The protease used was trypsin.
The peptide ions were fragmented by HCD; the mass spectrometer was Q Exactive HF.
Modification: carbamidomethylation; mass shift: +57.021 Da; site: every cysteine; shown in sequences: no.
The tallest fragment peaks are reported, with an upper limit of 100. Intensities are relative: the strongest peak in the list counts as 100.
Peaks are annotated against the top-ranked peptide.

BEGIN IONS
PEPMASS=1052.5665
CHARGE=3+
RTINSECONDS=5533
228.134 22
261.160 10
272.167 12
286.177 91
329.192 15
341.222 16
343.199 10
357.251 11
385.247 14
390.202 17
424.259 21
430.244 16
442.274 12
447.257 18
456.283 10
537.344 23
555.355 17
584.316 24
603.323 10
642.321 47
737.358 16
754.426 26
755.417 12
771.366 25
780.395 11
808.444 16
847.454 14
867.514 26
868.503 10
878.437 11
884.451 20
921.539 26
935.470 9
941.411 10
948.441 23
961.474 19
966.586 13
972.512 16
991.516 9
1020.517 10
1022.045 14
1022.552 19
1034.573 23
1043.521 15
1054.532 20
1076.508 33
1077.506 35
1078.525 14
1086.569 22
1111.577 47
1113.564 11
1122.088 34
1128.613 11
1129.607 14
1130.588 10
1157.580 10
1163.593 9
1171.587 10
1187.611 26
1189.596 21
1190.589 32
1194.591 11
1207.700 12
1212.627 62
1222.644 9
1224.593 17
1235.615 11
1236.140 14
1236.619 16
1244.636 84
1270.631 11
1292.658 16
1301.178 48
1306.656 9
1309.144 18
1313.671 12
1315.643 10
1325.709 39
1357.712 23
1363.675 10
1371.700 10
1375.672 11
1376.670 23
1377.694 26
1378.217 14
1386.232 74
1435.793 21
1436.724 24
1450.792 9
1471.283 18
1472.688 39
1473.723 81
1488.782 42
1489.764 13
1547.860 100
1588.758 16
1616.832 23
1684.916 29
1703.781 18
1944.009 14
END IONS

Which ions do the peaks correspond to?
* 228.13 = int(IN)
* 286.18 = b3
* 341.22 = int(LIN)
* 343.20 = y3-17
* 357.25 = a4
* 385.25 = b4
* 424.26 = b5-18
* 442.27 = b5
* 447.26 = y4
* 537.34 = b6-18
* 555.36 = b6
* 584.32 = y5
* 754.43 = y7
* 867.51 = y8
* 966.59 = y9
* 972.51 = y18^2
* 1022.05 = y19^2
* 1022.55 = y19^2 isotope
* 1086.57 = y20^2
* 1113.56 = y21-17^2
* 1122.09 = y21^2
* 1187.61 = y22^2
* 1207.70 = y12
* 1235.62 = y23-18^2
* 1244.64 = y23^2
* 1292.66 = y24-17^2
* 1301.18 = y24^2
* 1325.71 = b13-18
* 1357.71 = y25^2
* 1377.69 = y26-17^2
* 1386.23 = y26^2
* 1450.79 = y14
* 1471.28 = y28^2
* 1547.86 = y15
* 1684.92 = y16
* 1944.01 = y18

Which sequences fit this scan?
TLAVGLINMAEVMQHPNEGALVLGLHSNVK
Estimated confidence: 0.99

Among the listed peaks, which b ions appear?
b3, b4, b5 and b6.

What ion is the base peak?
mz=1547.860; ion=y15; description=the last 15 residues (PNEGALVLGLHSNVK), charge 1+

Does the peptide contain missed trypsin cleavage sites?
Zero missed sites.

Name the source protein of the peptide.
Phosphofurin acidic cluster sorting protein 1 (PACS1, Q6VY07), residues 210 to 239.